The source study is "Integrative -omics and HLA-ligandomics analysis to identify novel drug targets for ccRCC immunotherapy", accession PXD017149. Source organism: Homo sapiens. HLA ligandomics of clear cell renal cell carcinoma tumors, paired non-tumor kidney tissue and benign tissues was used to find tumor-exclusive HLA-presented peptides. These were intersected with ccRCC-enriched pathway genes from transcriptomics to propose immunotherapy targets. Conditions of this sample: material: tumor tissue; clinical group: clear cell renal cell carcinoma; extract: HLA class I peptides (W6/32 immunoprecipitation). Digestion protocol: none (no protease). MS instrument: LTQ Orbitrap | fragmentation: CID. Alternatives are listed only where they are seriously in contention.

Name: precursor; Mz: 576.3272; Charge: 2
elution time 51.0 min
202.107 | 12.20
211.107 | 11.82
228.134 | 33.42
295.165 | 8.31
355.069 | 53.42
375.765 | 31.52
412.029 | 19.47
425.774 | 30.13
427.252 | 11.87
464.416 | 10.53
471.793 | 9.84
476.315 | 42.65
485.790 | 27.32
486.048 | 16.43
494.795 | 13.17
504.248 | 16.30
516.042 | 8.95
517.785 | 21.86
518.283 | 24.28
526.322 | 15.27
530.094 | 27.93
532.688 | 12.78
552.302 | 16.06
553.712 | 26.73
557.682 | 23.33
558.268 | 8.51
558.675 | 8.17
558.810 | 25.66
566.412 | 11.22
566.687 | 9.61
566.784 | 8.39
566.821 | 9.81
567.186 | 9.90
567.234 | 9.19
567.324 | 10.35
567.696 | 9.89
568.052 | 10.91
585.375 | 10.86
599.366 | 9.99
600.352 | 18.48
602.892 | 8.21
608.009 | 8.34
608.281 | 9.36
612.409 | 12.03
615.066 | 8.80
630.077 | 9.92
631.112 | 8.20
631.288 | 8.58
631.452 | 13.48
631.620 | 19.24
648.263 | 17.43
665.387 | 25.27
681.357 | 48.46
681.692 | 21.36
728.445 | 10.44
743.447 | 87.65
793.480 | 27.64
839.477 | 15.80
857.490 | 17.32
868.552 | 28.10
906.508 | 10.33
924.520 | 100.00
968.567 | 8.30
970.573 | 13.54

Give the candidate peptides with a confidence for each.
VQMKIKELY, 0.99

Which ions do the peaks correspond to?
b2-NH3 211.11 | b2 228.13 | y2 295.17 | b8²⁺ 485.79 | y8-H2O²⁺ 517.79 | y8-NH3²⁺ 518.28 | y4 552.30 | precursor-H2O²⁺ 567.32 | b5 600.35 | y5 665.39 | b6 728.45 | y6 793.48 | b7-H2O 839.48 | b7 857.49 | y7-H2O 906.51 | y7 924.52 | b8 970.57

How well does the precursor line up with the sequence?
Against the calculated m/z of 576.3283, the error is -1.9 ppm.

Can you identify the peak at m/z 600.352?
Peak m/z 600.352 -> b5: the first 5 residues (VQMKI), charge 1+.